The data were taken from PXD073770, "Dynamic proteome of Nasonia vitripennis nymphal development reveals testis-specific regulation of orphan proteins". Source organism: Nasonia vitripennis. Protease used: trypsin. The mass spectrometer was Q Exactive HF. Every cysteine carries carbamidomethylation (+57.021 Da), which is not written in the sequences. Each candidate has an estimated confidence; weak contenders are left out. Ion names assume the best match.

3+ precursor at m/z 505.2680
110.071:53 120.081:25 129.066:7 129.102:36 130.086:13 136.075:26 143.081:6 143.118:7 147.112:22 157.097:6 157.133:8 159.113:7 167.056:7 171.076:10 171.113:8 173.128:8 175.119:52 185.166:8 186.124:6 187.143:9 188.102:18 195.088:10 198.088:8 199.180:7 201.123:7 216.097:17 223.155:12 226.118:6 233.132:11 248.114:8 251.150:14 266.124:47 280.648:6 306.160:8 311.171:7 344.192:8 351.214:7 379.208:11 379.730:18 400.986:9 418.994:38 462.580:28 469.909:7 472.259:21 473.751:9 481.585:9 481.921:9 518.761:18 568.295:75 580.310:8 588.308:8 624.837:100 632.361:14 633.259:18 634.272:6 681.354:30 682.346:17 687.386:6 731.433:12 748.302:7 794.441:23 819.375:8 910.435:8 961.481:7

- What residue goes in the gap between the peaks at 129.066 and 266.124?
  The distance between the peaks is 137.058, which fits the residue mass of histidine (H), 137.059.

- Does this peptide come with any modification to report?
  No, none to report.

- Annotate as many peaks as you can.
  175.119 [y1] | 280.648 [y4^2+] | 518.761 [y8^2+] | 568.295 [y9^2+] | 624.837 [y10^2+] | 462.580 [y11^3+] | 481.585 [y12^3+] | 129.066 [b2] | 266.124 [b3] | 379.208 [b4] | 819.375 [y6-17] | 248.114 [b3-18] | 351.214 [a4] | 110.071 [imm. H] | 120.081 [imm. F] | 481.921 [y12^3+ 13C]

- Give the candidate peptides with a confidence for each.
  AGHLVTVFERNDR
Posterior probability: 99%